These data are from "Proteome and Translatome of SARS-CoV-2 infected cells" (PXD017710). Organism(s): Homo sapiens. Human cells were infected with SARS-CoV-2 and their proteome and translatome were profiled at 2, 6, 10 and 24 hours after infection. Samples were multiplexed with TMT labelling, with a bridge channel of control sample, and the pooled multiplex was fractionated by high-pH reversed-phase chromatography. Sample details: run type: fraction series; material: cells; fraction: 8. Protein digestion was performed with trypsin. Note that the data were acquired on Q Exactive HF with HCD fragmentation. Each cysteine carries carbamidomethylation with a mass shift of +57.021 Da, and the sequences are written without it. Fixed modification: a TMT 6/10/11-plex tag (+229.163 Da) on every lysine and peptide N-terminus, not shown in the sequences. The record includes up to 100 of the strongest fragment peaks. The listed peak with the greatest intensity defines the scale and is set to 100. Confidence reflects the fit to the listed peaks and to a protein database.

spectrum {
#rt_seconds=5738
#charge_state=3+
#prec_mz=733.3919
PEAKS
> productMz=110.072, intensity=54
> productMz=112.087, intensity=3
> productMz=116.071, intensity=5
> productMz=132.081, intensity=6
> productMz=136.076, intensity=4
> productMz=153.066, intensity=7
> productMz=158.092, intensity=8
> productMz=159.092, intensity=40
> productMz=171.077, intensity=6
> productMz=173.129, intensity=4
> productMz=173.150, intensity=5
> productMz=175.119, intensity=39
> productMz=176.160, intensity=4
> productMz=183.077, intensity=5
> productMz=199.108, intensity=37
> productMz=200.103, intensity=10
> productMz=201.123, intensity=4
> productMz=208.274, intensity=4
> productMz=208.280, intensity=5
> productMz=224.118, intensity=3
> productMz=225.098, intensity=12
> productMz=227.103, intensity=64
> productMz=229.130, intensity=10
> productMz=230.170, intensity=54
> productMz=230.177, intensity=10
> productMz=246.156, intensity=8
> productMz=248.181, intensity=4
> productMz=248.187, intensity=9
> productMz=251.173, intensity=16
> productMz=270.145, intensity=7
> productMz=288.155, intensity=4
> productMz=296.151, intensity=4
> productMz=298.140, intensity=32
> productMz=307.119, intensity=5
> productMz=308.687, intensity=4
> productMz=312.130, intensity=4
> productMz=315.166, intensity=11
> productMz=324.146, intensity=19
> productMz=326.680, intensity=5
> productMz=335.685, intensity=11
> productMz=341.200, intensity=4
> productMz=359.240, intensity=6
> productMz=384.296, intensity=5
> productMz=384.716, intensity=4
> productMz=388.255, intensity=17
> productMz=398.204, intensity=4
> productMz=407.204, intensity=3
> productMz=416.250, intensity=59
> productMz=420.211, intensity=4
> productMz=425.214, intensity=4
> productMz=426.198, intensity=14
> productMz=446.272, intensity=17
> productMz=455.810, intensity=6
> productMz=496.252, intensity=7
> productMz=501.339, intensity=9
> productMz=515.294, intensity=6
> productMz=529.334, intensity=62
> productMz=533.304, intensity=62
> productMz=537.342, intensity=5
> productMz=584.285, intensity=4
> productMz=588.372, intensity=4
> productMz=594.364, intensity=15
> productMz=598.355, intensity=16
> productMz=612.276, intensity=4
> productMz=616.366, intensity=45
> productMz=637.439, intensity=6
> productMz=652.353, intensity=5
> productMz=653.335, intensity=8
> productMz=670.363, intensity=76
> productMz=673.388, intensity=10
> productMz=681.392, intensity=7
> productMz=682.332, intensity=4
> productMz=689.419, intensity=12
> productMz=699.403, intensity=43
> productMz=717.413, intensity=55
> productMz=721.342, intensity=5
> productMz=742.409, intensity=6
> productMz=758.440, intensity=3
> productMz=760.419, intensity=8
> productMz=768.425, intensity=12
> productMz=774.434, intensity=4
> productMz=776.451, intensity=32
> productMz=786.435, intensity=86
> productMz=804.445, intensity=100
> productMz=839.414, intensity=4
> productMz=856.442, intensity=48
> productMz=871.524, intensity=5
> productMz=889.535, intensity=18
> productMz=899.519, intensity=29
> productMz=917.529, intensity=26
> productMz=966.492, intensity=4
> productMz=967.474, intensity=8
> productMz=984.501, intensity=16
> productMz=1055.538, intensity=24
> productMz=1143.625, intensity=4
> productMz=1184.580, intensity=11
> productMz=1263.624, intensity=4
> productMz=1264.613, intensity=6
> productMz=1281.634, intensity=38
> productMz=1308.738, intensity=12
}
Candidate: WLSTSIPEAQWHSSLAR
Confidence: 99%
Modified residues: only the fixed ones | Theoretical neutral mass: 2197.1483 Da | Precursor mass error: +2.5 ppm | Matched intensity: 85% | Backbone bonds with an ion: 16 of 16 | Taxon: Homo sapiens | Observed mass: 2197.154 Da
Interpreted peaks: {"110.072": "immonium H", "112.087": "immonium R-NH3", "158.092": "y1-NH3+", "159.092": "immonium W", "173.129": "internal-LS-CO", "175.119": "y1+", "199.108": "internal-PE-CO", "200.103": "internal-AQ", "201.123": "internal-LS", "225.098": "internal-HS", "227.103": "internal-PE", "229.130": "y2-NH3+", "230.170": "cleaved tag", "246.156": "y2+", "270.145": "internal-SSL-H2O", "288.155": "internal-SSL", "296.151": "internal-WH-CO", "298.140": "internal-PEA", "312.130": "internal-HSS", "324.146": "internal-WH", "326.680": "y6-H2O++", "335.685": "y6++", "359.240": "y3+", "388.255": "a1+", "416.250": "b1+", "420.211": "y7-NH3++", "425.214": "internal-HSSL", "426.198": "internal-PEAQ", "446.272": "y4+", "501.339": "a2+", "515.294": "y5-H2O+", "529.334": "b2+", "533.304": "y5+", "584.285": "y10-NH3++", "588.372": "a3+", "598.355": "b3-H2O+", "612.276": "internal-PEAQW", "616.366": "b3+", "652.353": "y6-H2O+", "653.335": "y6-NH3+", "670.363": "y6+", "689.419": "a4+", "699.403": "b4-H2O+", "717.413": "b4+", "776.451": "a5+", "786.435": "b5-H2O+", "804.445": "b5+", "839.414": "y7-NH3+", "856.442": "y7+", "889.535": "a6+", "899.519": "b6-H2O+", "917.529": "b6+", "966.492": "y8-H2O+", "967.474": "y8-NH3+", "984.501": "y8+", "1055.538": "y9+", "1143.625": "b8+", "1184.580": "y10+", "1263.624": "y11-H2O+", "1264.613": "y11-NH3+", "1281.634": "y11+"}